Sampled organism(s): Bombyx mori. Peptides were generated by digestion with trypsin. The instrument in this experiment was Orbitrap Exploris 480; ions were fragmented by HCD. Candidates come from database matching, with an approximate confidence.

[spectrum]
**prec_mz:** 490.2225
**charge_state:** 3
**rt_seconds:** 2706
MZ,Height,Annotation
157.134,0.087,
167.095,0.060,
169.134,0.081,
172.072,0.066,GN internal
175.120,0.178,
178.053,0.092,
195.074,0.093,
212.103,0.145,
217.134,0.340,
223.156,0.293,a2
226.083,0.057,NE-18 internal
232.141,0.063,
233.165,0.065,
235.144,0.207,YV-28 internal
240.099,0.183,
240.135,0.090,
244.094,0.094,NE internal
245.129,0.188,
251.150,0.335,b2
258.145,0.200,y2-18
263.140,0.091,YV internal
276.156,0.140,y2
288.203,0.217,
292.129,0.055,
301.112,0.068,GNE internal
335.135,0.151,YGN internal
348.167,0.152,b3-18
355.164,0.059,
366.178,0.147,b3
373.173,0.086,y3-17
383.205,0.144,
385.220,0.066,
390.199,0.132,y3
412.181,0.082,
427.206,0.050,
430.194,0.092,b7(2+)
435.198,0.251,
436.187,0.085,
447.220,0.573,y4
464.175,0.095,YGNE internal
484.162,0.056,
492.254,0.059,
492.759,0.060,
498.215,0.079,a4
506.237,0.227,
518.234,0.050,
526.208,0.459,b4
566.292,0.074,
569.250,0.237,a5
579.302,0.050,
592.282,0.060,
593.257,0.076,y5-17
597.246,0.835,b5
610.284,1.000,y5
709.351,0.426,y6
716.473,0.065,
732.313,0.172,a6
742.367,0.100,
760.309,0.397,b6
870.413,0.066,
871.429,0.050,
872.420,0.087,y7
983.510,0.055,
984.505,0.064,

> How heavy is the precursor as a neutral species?
The calculation (m/z − 1.00728) × 3 returns 1467.646 Da.

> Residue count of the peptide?
Length: 12 residues.

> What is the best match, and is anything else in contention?
HIDC[Carbamidomethyl]AYVYGNEK
ID confidence: 0.99

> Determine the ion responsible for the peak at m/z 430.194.
mz=430.194; ion=b7(2+); description=the first 7 residues (HIDCAYV), charge 2+

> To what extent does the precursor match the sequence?
From the calculated m/z, 490.2224, an error of +0.3 ppm follows.

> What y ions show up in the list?
y2, y3, y4, y5, y6 and y7.